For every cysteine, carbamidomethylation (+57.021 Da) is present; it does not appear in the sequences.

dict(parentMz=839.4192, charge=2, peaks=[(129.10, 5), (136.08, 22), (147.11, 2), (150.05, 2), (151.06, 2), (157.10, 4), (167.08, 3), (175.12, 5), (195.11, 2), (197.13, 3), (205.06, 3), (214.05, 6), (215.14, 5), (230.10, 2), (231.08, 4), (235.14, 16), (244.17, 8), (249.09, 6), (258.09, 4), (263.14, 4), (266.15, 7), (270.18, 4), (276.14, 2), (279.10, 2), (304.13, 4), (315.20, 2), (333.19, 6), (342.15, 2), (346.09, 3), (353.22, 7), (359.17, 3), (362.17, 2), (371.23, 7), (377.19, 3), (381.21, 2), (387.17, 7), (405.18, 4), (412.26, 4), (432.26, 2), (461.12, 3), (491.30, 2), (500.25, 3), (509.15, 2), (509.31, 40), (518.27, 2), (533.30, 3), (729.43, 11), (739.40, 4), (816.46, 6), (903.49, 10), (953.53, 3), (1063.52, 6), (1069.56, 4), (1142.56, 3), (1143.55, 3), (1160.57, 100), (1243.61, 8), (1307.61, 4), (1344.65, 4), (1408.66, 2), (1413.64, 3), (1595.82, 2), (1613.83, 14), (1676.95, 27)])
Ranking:
* GVITM[+15.9949]PCSSPVTVASR | 0.99
Elemental formula: C69H120N20O24S2
Matched intensity: 51%
Cleavages seen: 12 of 15
Order not shown by the fragments: G1-V2, P10-V11, A14-S15
Assigned peaks:
| m/z | ion |
|---|---|
| 1160.57 | y11 |
| 729.43 | y7 |
| 903.49 | y9 |
| 1243.61 | y12-CH4SO |
| 353.22 | b4-H2O |
| 371.23 | b4 |
| 249.09 | TM[+15.9949] internal |
| 816.46 | y8 |
| 333.19 | y3 |
| 1063.52 | y10 |
| 175.12 | y1 |
| 129.10 | a2 |
| 215.14 | IT internal |
| 1344.65 | y13-CH4SO |
| 270.18 | b3 |
| 157.10 | b2 |
| 258.09 | PC internal |
| 1307.61 | y12 |
| 231.08 | TM[+15.9949]-H2O internal |
| 197.13 | PV internal |
| 533.30 | y5 |
| 1142.56 | y11-H2O |
| 500.25 | b5-H2O |
| 1143.55 | y11-NH3 |
| 432.26 | y4 |
| 1408.66 | y13 |
| 230.10 | PC-CO internal |
| 362.17 | ITM[+15.9949] internal |
| 518.27 | b5 |

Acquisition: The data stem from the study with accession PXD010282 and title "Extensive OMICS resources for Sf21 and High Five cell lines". Species listed for the study: Spodoptera frugiperda and Trichoplusia ni. Sample details: strain: Sf21; material: cells; extract: tryptic peptides, high pH reversed-phase prefractionated; method: MaxQuant Andromeda peak list, HCD FTMS. Enzyme: trypsin. Where isotope peaks gave a fragment's charge, it was converted to its singly charged m/z.